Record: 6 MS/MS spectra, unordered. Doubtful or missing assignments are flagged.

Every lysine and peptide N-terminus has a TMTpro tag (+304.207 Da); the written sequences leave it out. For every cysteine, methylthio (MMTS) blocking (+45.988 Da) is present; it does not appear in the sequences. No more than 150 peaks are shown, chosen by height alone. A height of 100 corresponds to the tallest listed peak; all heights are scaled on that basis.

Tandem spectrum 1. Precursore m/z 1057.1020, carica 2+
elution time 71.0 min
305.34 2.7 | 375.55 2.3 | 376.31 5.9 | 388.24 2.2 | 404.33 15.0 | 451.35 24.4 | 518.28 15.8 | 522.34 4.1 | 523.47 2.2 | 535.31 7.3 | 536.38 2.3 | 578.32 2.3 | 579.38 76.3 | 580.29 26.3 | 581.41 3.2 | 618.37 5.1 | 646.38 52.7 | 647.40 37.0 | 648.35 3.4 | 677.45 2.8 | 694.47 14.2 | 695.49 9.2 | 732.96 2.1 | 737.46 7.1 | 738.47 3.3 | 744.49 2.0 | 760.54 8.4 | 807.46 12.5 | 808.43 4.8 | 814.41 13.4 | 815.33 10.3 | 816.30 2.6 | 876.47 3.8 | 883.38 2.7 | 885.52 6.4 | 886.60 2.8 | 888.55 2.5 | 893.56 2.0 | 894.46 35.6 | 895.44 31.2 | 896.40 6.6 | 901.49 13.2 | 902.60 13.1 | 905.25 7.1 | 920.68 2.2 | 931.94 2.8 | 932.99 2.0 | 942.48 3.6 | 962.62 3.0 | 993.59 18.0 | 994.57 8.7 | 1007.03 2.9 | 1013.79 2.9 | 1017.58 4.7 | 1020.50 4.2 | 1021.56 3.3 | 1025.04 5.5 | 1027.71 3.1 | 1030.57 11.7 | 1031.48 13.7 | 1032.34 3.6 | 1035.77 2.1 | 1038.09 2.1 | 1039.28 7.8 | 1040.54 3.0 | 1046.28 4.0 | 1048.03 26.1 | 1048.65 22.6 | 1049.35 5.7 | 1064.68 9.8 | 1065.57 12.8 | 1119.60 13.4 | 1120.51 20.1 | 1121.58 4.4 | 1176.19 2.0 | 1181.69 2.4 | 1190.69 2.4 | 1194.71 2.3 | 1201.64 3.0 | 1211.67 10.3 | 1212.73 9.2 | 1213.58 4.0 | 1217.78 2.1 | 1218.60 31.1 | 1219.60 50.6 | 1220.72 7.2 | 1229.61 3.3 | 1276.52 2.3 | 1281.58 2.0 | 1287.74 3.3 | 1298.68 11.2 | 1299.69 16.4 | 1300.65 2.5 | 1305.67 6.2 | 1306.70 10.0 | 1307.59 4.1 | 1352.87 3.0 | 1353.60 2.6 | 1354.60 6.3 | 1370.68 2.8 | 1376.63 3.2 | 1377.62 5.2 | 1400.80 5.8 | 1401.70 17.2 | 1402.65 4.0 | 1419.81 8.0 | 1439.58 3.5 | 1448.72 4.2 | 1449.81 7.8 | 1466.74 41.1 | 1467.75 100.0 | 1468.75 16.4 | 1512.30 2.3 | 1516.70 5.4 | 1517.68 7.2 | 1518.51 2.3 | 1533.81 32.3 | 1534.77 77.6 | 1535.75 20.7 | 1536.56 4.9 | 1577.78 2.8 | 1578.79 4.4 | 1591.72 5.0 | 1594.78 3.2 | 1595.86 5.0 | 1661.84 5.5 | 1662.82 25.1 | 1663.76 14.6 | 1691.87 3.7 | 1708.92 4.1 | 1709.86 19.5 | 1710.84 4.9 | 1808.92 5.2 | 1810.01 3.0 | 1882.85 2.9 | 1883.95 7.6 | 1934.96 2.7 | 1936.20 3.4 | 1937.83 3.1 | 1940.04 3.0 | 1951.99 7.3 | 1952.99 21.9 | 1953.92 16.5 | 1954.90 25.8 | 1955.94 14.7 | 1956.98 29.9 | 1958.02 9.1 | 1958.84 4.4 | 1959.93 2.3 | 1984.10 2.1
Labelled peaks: no assignments
Candidate: no peptide assigned

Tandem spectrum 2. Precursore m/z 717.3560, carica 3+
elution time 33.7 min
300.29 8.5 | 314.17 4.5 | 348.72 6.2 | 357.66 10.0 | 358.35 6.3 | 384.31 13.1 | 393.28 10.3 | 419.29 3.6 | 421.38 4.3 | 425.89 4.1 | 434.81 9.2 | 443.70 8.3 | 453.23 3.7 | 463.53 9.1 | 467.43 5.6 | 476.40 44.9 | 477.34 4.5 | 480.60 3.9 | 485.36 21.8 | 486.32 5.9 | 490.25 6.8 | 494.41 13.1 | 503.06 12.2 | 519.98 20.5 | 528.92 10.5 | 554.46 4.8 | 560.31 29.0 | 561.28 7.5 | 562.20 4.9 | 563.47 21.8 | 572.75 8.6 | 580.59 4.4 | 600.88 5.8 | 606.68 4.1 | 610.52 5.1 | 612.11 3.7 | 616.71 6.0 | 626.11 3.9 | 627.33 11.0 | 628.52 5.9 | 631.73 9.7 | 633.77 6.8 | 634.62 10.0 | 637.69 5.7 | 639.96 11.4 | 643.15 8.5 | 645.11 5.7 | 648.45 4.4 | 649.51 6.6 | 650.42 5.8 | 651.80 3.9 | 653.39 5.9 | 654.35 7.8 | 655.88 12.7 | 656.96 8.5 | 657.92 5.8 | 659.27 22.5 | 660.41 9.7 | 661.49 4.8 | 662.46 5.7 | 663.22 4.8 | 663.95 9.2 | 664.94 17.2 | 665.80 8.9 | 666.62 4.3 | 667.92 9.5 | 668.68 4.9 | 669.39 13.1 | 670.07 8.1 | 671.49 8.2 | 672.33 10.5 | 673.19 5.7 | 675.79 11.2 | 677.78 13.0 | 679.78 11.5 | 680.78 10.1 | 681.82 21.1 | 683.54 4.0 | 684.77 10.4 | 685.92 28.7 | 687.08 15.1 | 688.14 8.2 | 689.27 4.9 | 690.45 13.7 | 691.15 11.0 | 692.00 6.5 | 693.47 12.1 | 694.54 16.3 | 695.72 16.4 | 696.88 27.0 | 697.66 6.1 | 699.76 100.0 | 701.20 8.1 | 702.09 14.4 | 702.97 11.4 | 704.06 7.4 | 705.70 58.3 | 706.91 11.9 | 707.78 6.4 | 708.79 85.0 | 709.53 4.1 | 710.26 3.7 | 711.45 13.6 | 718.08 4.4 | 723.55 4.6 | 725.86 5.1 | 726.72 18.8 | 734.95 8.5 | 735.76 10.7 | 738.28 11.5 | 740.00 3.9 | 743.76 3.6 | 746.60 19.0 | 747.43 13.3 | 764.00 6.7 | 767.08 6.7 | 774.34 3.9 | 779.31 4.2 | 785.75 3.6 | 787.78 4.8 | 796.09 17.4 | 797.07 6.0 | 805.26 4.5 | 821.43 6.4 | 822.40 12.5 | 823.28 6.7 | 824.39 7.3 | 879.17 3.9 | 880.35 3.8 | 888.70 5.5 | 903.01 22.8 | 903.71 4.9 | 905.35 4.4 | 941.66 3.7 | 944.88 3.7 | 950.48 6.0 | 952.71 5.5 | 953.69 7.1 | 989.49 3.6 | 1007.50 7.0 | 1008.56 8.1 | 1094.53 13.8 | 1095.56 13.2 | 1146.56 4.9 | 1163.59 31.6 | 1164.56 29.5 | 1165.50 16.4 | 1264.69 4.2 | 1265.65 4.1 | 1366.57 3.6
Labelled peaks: no assignments
Candidate: unidentified

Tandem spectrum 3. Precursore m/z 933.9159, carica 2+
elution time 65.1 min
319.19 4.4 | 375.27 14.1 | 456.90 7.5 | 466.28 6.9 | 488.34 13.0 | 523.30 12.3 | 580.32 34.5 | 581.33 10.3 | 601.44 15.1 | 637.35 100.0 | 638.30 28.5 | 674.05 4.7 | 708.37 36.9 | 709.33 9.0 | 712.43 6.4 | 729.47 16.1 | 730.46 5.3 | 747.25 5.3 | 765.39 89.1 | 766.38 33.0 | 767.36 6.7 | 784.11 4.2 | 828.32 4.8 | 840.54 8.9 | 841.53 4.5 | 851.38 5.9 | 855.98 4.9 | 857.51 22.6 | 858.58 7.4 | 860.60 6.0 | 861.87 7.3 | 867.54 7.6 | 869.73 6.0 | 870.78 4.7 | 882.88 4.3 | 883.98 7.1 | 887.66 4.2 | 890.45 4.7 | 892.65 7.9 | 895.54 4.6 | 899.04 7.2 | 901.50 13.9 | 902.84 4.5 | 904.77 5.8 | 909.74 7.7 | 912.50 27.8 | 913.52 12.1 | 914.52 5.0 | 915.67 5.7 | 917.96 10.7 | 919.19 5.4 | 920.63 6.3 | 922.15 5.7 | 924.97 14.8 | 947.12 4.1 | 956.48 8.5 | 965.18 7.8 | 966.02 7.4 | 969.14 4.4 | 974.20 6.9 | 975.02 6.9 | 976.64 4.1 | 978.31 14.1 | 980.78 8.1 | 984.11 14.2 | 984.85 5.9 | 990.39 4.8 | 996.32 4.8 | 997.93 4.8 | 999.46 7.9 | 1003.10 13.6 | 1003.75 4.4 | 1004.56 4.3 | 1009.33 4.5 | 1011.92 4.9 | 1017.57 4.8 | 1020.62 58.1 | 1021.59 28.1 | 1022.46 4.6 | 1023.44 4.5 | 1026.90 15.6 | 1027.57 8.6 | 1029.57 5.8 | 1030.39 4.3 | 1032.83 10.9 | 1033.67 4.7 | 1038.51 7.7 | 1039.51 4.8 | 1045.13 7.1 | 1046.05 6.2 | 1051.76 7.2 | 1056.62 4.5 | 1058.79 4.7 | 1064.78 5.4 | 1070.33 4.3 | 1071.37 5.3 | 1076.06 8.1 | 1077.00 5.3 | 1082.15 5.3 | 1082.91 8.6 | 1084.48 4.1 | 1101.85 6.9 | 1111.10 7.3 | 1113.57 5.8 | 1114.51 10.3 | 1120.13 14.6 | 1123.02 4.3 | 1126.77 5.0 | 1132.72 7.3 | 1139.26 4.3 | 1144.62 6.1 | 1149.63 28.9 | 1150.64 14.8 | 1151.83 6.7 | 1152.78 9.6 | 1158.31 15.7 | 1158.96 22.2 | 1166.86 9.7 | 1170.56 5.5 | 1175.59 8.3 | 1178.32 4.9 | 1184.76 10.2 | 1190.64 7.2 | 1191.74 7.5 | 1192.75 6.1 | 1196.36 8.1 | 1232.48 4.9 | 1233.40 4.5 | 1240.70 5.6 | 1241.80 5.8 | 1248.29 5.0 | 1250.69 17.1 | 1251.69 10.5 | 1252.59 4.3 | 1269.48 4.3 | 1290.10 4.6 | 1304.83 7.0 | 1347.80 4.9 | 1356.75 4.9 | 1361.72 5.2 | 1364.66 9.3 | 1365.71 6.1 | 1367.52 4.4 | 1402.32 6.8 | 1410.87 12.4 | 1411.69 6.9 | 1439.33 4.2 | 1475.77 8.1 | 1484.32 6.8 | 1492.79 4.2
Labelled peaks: no assignments
Candidate: unidentified

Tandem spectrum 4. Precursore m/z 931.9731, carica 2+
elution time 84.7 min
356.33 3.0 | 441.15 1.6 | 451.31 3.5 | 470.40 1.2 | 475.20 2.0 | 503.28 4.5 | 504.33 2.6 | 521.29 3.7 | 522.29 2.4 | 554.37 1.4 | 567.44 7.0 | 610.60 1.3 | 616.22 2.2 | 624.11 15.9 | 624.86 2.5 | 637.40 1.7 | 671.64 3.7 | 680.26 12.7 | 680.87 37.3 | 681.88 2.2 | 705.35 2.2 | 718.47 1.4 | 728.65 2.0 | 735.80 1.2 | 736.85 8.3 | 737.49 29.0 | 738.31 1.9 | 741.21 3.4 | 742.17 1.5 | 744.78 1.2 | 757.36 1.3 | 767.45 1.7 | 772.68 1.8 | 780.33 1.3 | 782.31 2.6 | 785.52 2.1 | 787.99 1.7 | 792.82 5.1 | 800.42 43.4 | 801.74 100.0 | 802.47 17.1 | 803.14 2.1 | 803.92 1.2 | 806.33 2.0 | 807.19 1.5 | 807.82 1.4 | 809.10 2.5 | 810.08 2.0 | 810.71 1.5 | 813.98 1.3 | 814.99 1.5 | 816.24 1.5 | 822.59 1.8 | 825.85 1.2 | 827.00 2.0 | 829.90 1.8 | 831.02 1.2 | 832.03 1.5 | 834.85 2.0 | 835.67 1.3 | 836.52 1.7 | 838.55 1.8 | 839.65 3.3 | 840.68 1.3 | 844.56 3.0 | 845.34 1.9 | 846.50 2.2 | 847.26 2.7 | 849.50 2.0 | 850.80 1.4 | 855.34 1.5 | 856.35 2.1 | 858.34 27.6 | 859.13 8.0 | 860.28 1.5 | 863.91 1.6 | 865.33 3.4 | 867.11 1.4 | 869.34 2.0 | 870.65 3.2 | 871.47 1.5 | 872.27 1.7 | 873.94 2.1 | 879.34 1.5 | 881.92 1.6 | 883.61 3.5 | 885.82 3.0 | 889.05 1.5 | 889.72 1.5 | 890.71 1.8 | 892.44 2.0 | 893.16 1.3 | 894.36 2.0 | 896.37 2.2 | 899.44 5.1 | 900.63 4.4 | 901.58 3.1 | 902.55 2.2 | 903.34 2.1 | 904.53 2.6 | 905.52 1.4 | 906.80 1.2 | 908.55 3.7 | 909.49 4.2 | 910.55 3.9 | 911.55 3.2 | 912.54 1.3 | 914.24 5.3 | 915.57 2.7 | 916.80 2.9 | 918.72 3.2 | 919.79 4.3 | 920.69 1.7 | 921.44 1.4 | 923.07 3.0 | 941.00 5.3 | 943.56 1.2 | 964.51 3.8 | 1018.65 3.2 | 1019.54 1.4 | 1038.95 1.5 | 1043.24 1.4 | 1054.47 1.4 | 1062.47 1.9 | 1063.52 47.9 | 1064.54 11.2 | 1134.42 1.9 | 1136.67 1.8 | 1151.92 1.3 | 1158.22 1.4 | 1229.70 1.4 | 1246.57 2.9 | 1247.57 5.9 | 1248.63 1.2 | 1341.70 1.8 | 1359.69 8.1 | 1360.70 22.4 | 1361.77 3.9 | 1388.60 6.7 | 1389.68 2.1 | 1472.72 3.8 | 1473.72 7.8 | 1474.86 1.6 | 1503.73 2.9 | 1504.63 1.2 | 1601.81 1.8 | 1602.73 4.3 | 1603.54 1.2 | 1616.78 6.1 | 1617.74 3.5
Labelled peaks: no assignments
Candidate: no peptide assigned

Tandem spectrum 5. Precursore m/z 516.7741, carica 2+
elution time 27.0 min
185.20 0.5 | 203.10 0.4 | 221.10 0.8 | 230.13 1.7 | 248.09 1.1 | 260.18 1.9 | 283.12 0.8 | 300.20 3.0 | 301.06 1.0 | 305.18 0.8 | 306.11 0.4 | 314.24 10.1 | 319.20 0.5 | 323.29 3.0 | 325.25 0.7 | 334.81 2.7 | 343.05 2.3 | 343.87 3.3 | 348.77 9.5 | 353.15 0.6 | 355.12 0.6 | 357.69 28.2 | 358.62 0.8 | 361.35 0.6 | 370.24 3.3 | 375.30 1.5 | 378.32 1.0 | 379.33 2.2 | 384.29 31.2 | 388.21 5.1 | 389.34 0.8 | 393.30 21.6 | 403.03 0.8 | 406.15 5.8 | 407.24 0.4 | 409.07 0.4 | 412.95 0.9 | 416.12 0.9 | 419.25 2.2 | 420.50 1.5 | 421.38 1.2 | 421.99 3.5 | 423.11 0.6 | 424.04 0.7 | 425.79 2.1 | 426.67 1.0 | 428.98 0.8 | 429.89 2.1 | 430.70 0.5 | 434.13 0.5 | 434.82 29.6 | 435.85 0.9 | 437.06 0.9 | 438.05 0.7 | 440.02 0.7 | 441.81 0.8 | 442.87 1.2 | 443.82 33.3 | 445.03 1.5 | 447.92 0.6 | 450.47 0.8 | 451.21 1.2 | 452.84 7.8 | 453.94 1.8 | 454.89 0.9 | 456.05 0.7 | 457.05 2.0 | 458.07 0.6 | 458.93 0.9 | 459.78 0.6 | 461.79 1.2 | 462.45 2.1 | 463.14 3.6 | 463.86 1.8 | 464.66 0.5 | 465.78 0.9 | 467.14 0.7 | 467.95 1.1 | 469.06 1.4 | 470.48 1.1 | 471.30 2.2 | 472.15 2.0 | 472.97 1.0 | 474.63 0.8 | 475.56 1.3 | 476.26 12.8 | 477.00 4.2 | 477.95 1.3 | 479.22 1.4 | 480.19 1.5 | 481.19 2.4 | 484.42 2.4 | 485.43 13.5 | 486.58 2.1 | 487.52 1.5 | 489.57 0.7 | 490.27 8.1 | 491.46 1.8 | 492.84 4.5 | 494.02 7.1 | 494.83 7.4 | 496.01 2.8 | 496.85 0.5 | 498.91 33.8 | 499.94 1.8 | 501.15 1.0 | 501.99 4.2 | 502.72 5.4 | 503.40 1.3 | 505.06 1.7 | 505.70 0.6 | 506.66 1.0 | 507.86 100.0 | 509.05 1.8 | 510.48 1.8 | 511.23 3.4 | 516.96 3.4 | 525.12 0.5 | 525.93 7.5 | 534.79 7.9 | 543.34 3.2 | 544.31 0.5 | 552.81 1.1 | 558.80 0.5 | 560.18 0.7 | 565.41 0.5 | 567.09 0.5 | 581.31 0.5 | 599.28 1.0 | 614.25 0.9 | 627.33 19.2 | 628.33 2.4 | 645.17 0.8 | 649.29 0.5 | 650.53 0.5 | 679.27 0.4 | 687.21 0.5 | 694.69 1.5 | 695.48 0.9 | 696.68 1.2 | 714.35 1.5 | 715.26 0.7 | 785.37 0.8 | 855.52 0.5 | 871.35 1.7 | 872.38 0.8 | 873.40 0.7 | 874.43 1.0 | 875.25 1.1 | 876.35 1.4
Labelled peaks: no assignments
Candidate: unknown

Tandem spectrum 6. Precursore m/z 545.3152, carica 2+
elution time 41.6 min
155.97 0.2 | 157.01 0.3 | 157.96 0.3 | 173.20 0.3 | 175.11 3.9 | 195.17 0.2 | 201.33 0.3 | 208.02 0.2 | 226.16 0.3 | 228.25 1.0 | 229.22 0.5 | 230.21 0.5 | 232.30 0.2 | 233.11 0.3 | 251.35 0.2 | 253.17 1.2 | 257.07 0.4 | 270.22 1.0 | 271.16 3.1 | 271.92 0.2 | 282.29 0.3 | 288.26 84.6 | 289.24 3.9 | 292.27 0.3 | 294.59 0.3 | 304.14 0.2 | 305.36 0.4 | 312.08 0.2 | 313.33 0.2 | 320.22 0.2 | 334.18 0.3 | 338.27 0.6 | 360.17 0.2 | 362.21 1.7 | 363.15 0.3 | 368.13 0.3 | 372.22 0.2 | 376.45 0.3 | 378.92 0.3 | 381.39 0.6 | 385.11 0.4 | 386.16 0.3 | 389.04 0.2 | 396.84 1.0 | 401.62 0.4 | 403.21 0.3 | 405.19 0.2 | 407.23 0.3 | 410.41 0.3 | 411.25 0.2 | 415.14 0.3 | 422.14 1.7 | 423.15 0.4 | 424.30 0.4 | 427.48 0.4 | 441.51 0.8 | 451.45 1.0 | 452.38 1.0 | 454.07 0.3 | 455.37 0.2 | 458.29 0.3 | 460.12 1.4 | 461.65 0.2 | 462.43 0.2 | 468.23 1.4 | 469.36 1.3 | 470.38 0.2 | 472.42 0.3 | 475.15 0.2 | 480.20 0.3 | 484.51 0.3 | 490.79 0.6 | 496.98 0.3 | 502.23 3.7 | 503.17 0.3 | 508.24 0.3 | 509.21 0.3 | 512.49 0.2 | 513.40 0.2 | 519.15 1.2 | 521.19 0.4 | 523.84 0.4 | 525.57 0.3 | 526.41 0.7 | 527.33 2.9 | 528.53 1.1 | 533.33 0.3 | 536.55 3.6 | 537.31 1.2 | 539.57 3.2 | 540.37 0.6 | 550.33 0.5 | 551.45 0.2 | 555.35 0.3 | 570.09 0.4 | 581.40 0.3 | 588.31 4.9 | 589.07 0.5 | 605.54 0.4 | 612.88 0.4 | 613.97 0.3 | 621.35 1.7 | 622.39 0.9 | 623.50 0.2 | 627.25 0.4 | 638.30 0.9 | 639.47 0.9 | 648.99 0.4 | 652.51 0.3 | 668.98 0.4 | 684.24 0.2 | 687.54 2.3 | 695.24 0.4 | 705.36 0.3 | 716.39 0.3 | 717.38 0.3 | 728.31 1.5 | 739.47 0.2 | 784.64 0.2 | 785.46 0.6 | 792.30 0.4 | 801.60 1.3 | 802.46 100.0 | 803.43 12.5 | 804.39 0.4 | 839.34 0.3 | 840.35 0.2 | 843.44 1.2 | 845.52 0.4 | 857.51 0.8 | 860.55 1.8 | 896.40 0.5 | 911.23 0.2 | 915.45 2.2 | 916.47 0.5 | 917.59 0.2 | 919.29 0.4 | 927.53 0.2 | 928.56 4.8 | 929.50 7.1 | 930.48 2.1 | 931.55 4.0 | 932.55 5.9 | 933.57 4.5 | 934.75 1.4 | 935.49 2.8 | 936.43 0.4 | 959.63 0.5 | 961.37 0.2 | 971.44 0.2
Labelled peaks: b5 802.46, y2 288.26, b5 isotope 803.43, b3 588.31, y1 175.11, y4 502.23, y2-NH3 271.16, b4 687.54, b6 915.45, b6 isotope 916.47, y4 isotope 503.17
Candidate: GPEVDIR, probability 0.65; alternatively another sequence or form, probability 0.35

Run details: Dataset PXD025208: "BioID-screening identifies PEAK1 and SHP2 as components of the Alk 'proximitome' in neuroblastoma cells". The sample was sourced from Homo sapiens. Conditions of this sample: strain: neuroblastoma cell line expressing inducible ALK-BirA*; material: cells; extract: streptavidin pull-down of biotinylated proteins. Digestion protease: trypsin. Acquisition details: instrument Orbitrap Fusion Lumos, fragmentation CID. Fragment tolerance: 0.5 m/z.